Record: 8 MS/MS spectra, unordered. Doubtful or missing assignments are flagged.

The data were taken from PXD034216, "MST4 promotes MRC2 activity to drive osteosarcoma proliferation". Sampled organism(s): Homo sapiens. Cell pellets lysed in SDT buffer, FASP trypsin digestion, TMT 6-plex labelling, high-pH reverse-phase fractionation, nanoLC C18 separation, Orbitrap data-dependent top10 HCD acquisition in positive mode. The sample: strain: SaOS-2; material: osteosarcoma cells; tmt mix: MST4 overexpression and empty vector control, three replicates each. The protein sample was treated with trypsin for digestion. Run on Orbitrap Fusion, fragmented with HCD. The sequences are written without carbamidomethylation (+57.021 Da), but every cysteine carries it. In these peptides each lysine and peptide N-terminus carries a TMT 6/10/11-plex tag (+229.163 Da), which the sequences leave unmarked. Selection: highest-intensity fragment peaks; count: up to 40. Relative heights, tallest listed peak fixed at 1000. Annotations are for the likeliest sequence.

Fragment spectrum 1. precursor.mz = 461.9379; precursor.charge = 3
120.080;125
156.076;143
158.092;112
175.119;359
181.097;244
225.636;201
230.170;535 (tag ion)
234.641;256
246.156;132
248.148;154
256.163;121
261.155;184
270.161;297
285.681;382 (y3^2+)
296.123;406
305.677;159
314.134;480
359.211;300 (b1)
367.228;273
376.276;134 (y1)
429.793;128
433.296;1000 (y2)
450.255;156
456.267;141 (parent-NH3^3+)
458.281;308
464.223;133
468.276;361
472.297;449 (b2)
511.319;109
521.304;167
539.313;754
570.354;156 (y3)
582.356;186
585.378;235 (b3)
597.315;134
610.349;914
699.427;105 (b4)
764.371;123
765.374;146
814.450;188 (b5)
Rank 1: EILNN[Deamidated]HGK (prob. 95%); EILN[Deamidated]NHGK (prob. 5%)
The doubt is over which residue is modified.
Formula: C55[13C]8H104N14[15N]2O18
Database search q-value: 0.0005
Neutral mass: 1382.792 Da

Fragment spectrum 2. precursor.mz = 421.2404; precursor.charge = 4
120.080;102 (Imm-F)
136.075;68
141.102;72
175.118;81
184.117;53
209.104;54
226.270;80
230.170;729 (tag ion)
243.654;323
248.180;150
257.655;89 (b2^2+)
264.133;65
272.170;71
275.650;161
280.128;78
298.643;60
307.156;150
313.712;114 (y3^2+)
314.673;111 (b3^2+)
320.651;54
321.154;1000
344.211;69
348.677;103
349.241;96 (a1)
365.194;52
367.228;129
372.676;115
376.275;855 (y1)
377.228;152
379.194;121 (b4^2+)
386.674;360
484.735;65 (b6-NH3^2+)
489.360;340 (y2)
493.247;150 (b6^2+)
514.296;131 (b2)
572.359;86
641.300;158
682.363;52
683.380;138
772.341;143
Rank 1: FHNELN[Deamidated]AHIK (prob. 95%)
Formula: C71[13C]8H122N18[15N]2O20
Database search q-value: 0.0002
Neutral mass: 1680.932 Da

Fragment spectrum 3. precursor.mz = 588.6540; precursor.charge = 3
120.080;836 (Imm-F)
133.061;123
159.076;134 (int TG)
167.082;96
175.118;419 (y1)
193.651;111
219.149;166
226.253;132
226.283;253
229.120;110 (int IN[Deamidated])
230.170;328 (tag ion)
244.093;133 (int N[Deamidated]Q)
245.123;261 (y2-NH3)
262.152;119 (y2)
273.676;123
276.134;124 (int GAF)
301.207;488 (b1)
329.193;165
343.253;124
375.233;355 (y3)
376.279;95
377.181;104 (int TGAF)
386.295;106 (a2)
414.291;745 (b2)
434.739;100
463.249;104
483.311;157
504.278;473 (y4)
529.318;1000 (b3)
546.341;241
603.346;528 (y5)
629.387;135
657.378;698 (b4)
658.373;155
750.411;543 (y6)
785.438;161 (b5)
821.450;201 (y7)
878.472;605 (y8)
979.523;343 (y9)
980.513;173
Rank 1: AIN[Deamidated]QQTGAFVEISR (prob. 99%)
Formula: C74[13C]4H127N20[15N]O25
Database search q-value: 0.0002
Neutral mass: 1762.940 Da

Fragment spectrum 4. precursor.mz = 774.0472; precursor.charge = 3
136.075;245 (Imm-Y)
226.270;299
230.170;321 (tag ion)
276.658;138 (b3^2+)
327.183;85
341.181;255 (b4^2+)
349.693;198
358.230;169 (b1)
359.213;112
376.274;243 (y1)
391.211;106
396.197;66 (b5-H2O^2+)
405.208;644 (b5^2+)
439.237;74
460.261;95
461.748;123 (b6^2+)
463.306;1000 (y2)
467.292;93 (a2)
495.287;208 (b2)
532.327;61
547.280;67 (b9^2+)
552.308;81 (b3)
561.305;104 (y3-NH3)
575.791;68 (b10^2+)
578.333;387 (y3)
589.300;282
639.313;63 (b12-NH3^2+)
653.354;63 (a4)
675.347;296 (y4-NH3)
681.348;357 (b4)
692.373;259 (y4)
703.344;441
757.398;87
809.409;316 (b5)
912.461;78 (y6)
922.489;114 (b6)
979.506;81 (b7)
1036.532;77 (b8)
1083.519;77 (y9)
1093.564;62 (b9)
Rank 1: QHGEQLGGGGSGGGGYNN[Deamidated]SK (prob. 99%)
Formula: C90[13C]8H152N28[15N]2O35
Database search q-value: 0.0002
Neutral mass: 2319.120 Da

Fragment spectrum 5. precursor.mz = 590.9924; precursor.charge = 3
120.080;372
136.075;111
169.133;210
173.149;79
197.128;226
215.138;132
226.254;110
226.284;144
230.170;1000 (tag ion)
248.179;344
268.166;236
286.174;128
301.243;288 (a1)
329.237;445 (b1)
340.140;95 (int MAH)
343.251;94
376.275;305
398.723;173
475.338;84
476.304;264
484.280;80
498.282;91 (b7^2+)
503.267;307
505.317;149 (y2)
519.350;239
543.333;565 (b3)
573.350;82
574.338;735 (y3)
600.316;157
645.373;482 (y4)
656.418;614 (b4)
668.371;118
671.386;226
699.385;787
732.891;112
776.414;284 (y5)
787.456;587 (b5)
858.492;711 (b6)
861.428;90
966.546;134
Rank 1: VVDLMAHMAS[Dehydrated]KE (prob. 85%)
Formula: C72[13C]8H133N17[15N]2O21S2
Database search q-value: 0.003
Neutral mass: 1769.955 Da

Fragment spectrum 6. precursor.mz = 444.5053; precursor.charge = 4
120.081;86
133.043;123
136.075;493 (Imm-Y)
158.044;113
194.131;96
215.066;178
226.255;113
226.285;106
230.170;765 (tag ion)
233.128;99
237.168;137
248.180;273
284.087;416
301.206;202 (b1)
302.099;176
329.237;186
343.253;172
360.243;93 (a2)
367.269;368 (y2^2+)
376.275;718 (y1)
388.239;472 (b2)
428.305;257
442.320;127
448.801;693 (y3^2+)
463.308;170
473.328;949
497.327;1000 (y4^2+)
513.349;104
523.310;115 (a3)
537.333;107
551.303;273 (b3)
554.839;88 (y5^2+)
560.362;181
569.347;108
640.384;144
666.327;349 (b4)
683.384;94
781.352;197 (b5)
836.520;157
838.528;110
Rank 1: ASYDDPYKK as its M+1 isotope (prob. 99%)
Formula: C73[13C]12H131N14[15N]3O23
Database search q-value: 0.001
Neutral mass: 1773.992 Da (M+1 peak)

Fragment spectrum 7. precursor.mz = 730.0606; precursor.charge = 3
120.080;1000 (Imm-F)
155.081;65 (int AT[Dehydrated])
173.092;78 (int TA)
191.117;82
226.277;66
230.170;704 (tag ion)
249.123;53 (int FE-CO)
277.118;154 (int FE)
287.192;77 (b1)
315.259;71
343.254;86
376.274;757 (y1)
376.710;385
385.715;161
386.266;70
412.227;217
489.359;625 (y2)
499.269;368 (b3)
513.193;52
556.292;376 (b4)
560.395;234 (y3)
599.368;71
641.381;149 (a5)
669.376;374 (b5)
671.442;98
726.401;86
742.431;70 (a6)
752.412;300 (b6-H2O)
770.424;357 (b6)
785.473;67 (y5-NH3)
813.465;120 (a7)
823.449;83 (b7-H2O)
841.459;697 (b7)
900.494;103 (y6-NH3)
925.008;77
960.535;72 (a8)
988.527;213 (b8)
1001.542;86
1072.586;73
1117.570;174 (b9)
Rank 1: GPDGLTAFEAT[Dehydrated]DNQAIK (prob. 80%); GPDGLTAFEATD[Dehydrated]NQAIK (prob. 10%)
The doubt is over which residue is modified.
Neutral mass: 2187.160 Da

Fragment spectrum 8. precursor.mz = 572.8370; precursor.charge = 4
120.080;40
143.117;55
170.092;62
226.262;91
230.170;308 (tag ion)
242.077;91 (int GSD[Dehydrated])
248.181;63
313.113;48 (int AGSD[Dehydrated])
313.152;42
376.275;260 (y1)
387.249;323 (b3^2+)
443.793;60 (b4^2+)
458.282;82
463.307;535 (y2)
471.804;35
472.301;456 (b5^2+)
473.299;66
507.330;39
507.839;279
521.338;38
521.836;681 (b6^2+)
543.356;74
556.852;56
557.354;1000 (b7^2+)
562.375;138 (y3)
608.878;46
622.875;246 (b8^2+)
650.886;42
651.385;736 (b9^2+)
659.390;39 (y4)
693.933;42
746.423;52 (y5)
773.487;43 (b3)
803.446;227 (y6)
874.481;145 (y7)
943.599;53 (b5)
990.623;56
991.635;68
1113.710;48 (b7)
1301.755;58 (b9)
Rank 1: KADIGVAMGIAGSD[Dehydrated]VSK (prob. 50%); KADIGVAMGIAGS[Dehydrated]DVSK (prob. 40%)
The doubt is over which residue is modified.
Neutral mass: 2287.319 Da